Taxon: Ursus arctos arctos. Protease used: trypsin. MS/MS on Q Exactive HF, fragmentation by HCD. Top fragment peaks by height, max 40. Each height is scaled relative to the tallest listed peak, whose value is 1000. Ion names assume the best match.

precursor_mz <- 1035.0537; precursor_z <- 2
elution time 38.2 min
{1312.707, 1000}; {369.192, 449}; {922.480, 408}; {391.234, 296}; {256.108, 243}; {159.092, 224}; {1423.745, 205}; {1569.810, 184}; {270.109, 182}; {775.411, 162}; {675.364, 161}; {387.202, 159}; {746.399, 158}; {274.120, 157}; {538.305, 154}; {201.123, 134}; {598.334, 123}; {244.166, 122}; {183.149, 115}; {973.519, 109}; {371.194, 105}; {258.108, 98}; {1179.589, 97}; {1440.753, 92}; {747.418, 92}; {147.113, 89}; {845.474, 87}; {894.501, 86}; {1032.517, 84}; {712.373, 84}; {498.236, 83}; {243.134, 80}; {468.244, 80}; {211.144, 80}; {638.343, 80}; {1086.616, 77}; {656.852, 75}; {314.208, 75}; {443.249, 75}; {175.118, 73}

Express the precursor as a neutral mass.
2068.093 Da, found by subtracting 1.00728 from the m/z and multiplying the difference by 2.

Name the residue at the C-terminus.
Lysine [K].

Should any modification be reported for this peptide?
No, none.

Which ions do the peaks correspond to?
147.113	y1 +K
391.234	y3 +PF
538.305	y4 +F
675.364	y5 +H
746.399	y6 +A
845.474	y7 +V
973.519	y8 +Q
1086.616	y9 +I
1312.707	y11 +PE
656.852	y11²⁺
1440.753	y12 +Q
1569.810	y13 +E
274.120	b2 +WS
387.202	b3 +L
1423.745	y12-NH3
712.373	y12-NH3²⁺
256.108	b2-H2O
369.192	b3-H2O
201.123	SL internal
243.134	LE internal
258.108	EQ internal
314.208	SLL internal
371.194	LEQ internal
443.249	SLLE internal
468.244	LEQP internal
159.092	Imm-W

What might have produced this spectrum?
WSLLEQPEIQVAHFPFK
Certainty: high, 90%

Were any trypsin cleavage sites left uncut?
None.

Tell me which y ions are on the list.
y1, y3, y4, y5, y6, y7, y8, y9, y11, y12 and y13.

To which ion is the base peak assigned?
At m/z 1312.707 the ion is y11, which denotes the last 11 residues (PEIQVAHFPFK), charge 1+.

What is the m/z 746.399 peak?
The peak at m/z 746.399 is y6: the last 6 residues (AHFPFK), charge 1+.